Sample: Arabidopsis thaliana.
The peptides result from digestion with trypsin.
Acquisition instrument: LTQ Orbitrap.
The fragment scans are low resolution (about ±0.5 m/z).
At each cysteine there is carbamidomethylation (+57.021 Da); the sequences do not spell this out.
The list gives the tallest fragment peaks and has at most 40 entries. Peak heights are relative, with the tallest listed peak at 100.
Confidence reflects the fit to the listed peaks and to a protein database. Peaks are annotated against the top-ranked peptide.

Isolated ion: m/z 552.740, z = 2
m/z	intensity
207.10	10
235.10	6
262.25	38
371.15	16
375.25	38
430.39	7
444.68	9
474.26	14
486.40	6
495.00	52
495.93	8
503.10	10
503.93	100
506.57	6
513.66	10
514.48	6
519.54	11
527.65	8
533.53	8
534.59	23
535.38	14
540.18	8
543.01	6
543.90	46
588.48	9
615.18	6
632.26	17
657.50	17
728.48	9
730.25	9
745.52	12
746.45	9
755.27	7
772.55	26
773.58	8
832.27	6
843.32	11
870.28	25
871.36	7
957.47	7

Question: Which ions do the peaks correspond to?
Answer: 262.25: y2+ | 375.25: y3+ | 474.26: y4+ | 588.48: y5+ | 755.27: y6+ | 870.28: y7+ | 957.47: y8+ | 235.10: b2+ | 730.25: b6+ | 843.32: b7+ | 657.50: y6-H3PO4+ | 430.39: y8-H3PO4++ | 632.26: b6-H3PO4+ | 832.27: b8-H3PO4+ | 207.10: a2+ | 503.93: p-H3PO4++ | 543.90: p-H2O++ | 871.36: y7+ isotope

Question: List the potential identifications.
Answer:
1) FSDS[Phospho]NVLSR: 0.99